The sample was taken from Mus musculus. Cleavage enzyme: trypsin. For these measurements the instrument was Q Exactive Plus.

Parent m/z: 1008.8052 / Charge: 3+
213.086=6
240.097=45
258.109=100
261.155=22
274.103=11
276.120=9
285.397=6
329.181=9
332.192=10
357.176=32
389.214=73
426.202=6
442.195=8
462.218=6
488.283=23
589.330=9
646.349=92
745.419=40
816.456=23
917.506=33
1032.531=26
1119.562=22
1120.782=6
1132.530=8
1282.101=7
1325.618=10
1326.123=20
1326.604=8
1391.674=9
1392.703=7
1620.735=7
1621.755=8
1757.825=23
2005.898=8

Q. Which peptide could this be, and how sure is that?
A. STSVSGEIYTLEHNDGSQSDTAVGTVGAGGK 99%

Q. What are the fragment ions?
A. 261.155 is y3 +GGK, 332.192 is y4 +A, 389.214 is y5 +G, 488.283 is y6 +V, 589.330 is y7 +T, 646.349 is y8 +G, 745.419 is y9 +V, 816.456 is y10 +A, 917.506 is y11 +T, 1032.531 is y12 +D, 1119.562 is y13 +S, 1391.674 is y16 +GSQ, 1620.735 is y18 +ND, 1132.530 is y23(2+), 1282.101 is y26(2+) +GEI, 1325.618 is y27(2+) +S, 276.120 is b3 +STS, 462.218 is b5 +VS, 258.109 is b3-H2O, 357.176 is b4-H2O, 274.103 is int. SGE, 329.181 is int. TAVG, 1326.123 is y27(2+) isotope

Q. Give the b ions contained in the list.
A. b3 and b5.